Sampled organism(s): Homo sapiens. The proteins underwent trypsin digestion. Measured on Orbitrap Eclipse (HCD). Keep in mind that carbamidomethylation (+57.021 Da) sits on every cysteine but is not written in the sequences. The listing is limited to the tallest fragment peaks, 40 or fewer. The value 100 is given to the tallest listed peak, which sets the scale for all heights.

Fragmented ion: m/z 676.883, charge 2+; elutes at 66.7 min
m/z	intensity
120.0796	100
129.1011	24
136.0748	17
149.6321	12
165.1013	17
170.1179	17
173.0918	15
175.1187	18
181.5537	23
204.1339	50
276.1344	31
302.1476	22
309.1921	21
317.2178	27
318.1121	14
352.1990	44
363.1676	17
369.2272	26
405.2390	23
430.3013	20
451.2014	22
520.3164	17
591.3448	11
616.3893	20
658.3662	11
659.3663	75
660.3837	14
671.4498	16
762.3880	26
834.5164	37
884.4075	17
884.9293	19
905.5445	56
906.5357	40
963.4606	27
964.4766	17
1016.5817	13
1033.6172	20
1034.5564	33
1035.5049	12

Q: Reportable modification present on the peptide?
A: No.

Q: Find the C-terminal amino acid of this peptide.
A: K (lysine).

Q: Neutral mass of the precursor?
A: The m/z less the proton mass (1.00728), all multiplied by 2, is 1351.751 Da.

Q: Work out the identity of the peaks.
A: y2 +GK at 204.13, y3 +I at 317.22, y4 +L at 430.30, y6 +QI at 671.45, y8 +AY at 905.54, b2 +AT at 173.09, y1-H2O at 129.10, y9-NH3 at 1016.58, b3-H2O at 302.15, int. QAY at 363.17, imm. F at 120.08, imm. Y at 136.07

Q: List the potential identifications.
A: ATFQAYQILIGK - 0.99